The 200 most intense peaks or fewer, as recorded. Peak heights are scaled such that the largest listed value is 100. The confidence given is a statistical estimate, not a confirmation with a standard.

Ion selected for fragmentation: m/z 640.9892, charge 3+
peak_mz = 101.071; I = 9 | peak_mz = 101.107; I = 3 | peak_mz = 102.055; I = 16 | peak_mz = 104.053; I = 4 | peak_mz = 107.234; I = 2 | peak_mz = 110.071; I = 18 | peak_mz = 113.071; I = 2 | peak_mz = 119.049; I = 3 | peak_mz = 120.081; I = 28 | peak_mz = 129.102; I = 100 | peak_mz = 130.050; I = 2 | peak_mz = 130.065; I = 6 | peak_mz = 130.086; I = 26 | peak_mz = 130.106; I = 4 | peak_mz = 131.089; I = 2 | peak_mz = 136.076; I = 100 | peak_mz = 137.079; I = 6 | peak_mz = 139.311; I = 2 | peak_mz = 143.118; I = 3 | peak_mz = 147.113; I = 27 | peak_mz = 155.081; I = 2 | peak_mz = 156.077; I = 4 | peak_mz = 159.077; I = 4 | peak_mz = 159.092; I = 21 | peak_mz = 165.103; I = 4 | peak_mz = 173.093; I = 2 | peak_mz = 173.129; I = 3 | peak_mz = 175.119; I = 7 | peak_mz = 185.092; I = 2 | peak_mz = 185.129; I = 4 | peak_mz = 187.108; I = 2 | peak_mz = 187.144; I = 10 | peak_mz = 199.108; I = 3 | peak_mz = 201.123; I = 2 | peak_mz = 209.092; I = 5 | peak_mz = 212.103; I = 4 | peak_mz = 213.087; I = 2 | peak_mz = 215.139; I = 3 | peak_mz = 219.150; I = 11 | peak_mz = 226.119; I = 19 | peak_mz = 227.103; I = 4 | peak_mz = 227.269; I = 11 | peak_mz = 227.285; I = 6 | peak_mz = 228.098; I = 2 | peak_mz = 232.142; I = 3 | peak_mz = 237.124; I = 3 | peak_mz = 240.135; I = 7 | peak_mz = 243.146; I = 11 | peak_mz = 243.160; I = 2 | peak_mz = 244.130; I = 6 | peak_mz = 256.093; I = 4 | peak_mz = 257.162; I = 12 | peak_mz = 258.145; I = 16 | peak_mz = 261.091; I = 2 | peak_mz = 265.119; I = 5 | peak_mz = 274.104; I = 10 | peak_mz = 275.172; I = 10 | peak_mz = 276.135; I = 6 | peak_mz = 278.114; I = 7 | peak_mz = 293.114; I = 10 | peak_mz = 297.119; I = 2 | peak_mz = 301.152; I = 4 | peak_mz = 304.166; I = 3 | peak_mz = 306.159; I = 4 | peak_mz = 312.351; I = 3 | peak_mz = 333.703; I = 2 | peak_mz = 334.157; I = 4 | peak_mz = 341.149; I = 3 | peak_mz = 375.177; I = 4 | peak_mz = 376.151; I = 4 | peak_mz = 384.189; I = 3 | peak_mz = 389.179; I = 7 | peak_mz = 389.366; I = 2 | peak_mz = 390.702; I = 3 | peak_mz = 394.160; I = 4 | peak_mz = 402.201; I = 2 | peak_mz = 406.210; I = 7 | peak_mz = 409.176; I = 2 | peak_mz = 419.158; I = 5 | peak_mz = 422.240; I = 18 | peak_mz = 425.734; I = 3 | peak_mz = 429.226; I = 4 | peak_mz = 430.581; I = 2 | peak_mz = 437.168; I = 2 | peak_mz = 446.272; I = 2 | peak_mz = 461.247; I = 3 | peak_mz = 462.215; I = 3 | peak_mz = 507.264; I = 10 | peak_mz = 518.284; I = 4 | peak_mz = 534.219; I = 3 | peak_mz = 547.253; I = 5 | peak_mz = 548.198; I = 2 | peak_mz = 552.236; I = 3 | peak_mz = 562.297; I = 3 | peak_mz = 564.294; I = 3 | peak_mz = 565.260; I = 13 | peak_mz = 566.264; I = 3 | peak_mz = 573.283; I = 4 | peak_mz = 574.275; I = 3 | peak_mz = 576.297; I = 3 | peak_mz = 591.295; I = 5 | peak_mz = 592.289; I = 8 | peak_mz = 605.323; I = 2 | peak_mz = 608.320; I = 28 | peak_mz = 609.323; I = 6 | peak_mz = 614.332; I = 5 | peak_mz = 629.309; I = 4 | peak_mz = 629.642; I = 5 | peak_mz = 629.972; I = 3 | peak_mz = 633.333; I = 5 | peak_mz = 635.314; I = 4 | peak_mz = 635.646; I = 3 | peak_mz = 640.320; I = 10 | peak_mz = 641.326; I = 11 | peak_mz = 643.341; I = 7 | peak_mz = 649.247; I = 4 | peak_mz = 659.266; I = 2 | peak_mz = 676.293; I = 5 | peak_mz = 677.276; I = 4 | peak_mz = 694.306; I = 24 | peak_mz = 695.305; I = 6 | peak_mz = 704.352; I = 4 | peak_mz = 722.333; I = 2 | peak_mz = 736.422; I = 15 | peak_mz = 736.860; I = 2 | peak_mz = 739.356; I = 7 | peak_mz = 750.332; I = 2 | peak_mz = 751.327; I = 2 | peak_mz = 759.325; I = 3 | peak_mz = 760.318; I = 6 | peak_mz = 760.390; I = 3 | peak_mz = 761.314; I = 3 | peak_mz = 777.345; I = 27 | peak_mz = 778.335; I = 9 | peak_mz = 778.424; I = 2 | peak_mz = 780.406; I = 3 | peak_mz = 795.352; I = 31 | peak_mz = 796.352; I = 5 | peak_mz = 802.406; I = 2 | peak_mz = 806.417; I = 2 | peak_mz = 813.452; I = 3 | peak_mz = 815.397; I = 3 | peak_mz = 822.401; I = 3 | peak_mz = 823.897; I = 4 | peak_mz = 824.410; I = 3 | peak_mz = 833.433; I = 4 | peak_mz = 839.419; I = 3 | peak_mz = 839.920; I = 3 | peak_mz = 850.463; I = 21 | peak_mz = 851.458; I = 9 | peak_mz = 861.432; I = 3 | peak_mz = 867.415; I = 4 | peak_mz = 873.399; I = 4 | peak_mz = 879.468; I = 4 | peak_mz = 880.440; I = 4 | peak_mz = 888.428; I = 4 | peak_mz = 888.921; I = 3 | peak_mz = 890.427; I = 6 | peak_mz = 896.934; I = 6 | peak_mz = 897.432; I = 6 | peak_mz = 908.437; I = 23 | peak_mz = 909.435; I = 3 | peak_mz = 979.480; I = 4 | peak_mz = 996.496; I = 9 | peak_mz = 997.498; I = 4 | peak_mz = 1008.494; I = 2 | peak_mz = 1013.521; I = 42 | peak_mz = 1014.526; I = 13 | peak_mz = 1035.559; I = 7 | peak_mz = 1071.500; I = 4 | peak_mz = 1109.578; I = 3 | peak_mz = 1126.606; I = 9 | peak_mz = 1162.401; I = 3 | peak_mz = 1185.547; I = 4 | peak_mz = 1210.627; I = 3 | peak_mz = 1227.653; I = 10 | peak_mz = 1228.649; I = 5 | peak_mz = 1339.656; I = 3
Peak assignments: 129.102 = y1-H2O | 136.076 = Y immonium | 1013.521 = y7 | 795.352 = b7 | 120.081 = F immonium | 608.320 = y4 | 147.113 = y1 | 777.345 = b7-H2O | 130.086 = y1-NH3 | 694.306 = b6 | 908.437 = b8 | 850.463 = y6 | 159.092 = W immonium | 226.119 = b2-H2O | 422.240 = y3 | 102.055 = E immonium | 258.145 = y2-NH3 | 736.422 = y5 | 565.260 = b5 | 1014.526 = y7 13C | 257.162 = y2-H2O | 243.146 = int(NK) | 507.264 = y7²⁺ | 293.114 = int(YE) | 274.104 = int(DGT) | 187.144 = int(TI-CO) | 1227.653 = y9 | 275.172 = y2 | 101.071 = Q immonium | 1126.606 = y8 | 996.496 = y7-NH3 | 592.289 = int(YNKW) | 389.179 = b7-H2O²⁺ | 278.114 = int(YN) | 406.210 = int(YNK) | 276.135 = int(FQ) | 890.427 = b8-H2O | 137.079 = Y immonium 13C | 897.432 = y14²⁺ 13C | 896.934 = y14²⁺ | 244.130 = b2 | 695.305 = b6 13C | 609.323 = y4 13C | 796.352 = b7 13C | 614.332 = y9²⁺ | 1228.649 = y9 13C | 676.293 = b6-H2O | 265.119 = int(TY) | 591.295 = y4-NH3 | 547.253 = b5-H2O | 1071.500 = b9 | 833.433 = y6-NH3 | 394.160 = int(TYE) | 256.093 = int(DGT-H2O) | 677.276 = b6-NH3 | 306.159 = int(WF-CO) | 635.314 = prec-NH3³⁺ | 429.226 = int(NKW) | 880.440 = a8 | 997.498 = y7-NH3 13C | 1185.547 = b10 | 227.103 = b2-NH3 | 823.897 = b13²⁺ | 334.157 = int(WF) | 159.077 = int(GT) | 301.152 = b3 | 376.151 = int(TYE-H2O) | 384.189 = b4-H2O | 237.124 = int(TY-CO) | 215.139 = int(TI) | 909.435 = b8 13C | 101.107 = a1 | 760.390 = y11²⁺ | 1109.578 = y8-NH3 | 635.646 = prec-NH3³⁺ 13C | 425.734 = y6²⁺ | 1210.627 = y9-NH3 | 839.419 = y13²⁺ | 462.215 = int(WFQ) | 576.297 = int(NKWF) | 566.264 = b5 13C | 839.920 = y13²⁺ 13C | 131.089 = y1-NH3 13C | 402.201 = b4 | 437.168 = int(DGTY) | 605.323 = y9-H2O²⁺
Possible sequences:
  KDGTYETIYNKWFQK 99%
Modified residues: none | Monoisotopic mass: 1919.9418 Da | Error: +2.1 ppm | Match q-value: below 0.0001 | Precursor neutral mass: 1919.946 Da | Stretches of unproven order: none

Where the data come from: Digestion of the proteins employed trypsin. Note that fragmentation was by HCD.